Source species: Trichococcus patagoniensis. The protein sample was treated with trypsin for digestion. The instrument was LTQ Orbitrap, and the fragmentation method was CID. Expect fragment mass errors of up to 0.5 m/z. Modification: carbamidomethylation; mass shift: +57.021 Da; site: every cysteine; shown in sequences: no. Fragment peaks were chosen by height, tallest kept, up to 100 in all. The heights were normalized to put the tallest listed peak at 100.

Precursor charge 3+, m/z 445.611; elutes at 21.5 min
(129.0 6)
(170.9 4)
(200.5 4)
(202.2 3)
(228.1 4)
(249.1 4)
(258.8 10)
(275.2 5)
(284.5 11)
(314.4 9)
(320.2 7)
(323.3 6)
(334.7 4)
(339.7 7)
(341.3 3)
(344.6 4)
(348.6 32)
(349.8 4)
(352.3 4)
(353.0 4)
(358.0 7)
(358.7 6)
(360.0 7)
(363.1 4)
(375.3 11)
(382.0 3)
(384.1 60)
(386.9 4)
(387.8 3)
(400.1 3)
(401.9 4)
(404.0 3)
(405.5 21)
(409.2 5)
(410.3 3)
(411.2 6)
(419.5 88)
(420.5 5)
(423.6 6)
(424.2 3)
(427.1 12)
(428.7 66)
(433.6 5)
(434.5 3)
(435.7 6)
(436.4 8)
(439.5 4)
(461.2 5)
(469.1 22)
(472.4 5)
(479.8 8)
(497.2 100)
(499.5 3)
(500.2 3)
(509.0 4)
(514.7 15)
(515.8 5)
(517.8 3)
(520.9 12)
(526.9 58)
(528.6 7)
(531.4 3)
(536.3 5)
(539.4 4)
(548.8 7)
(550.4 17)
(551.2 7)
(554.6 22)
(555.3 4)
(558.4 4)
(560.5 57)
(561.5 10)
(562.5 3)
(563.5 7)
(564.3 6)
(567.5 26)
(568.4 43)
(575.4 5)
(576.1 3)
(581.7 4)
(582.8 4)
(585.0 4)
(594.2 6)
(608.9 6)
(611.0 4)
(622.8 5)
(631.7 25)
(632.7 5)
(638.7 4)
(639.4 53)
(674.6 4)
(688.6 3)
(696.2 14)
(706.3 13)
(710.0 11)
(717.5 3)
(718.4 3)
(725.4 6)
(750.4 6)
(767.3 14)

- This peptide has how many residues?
  Length: 13 residues.

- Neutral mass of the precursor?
  A neutral mass of 1333.811 Da follows from (m/z − 1.00728) × 3.

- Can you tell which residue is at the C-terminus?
  Lysine, symbol K.

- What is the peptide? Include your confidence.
  KNLIVQAAPPGVK (95%)

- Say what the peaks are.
  497.2 y5
419.5 b8^2+
384.1 y8^2+ or b7^2+
639.4 y7
568.4 b5 or y6
348.6 b6^2+
469.1 b4
767.3 y8 or b7
696.2 b6
284.5 y6^2+ or b5^2+
375.3 b7-18^2+ or y8-18^2+
400.1 y4

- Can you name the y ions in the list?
  y4, y5 and y7.

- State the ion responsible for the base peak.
  For m/z 497.2, the assignment is y5: the last 5 residues (PPGVK), charge 1+.